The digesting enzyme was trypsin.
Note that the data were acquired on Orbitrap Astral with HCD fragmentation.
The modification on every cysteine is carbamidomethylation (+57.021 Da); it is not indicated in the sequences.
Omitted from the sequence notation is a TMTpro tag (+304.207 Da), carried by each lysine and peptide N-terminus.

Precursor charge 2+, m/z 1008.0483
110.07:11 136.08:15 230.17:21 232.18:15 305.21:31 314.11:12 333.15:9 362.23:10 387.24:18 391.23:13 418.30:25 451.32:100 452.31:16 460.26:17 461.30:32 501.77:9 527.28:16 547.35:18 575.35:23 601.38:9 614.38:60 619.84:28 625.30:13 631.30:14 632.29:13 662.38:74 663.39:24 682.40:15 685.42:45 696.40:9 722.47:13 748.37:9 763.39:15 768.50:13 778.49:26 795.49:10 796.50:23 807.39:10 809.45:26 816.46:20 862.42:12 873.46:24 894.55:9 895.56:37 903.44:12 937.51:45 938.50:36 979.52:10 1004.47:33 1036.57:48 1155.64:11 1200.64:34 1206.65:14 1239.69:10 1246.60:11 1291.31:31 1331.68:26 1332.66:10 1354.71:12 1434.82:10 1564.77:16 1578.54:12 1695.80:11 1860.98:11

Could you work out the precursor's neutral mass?
Taking the proton mass 1.00728 off the m/z and then multiplying by 2 gives 2014.082 Da.

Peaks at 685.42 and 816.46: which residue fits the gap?
The interval measures 131.04 and matches methionine (M), residue mass 131.04.

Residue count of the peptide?
12 residues in total.

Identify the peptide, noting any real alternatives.
GVNSFQVYMAYK
Estimated confidence: 0.99
Other candidates: -

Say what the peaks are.
imm. Y: 136.08
cleaved tag: 305.21
b_1: 362.23
y_1: 451.32
b_2: 461.30
a_3: 547.35
b_3: 575.35
y_2: 614.38
b_4: 662.38
y_3: 685.42
b_5: 809.45
y_4: 816.46
b_6: 937.51
y_5: 979.52
b_7: 1036.57
y_7: 1206.65
b_11: 1564.77

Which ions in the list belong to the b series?
b1, b2, b3, b4, b5, b6, b7 and b11.

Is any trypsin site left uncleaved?
Missed cleavages: none.